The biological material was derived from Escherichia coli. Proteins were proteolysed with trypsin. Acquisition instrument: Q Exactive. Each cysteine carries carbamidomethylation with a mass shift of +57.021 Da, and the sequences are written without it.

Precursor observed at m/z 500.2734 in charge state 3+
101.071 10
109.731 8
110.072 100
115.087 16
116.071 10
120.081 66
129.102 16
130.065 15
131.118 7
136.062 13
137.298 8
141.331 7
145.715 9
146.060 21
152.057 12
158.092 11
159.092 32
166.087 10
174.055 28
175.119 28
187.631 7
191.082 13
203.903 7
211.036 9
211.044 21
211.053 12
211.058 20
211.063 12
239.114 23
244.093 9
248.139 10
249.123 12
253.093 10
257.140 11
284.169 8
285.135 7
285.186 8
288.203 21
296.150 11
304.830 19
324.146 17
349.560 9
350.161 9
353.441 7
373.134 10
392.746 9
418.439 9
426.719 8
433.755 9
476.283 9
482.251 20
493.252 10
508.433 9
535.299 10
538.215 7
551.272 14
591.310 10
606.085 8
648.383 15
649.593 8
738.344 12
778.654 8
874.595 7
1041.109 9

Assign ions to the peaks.
175.12 (y1 +R) | 476.28 (y4 +SLT) | 591.31 (y5 +D) | 738.34 (y6 +M[Oxidation]) | 535.30 (b5) | 648.38 (b6 +L) | 158.09 (a2) | 101.07 (imm. Q) | 110.07 (imm. H)

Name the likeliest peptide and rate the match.
GQHVLLIM[Oxidation]DSLTR [confident]

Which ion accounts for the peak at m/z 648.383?
m/z 648.383 is b6: the first 6 residues (GQHVLL), charge 1+.

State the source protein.
Flagellum-specific ATP synthase (fliI, P52612), residues 264 to 276.

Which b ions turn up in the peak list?
b5 and b6.

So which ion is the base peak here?
At m/z 110.072: imm. H, corresponding to the immonium ion of histidine.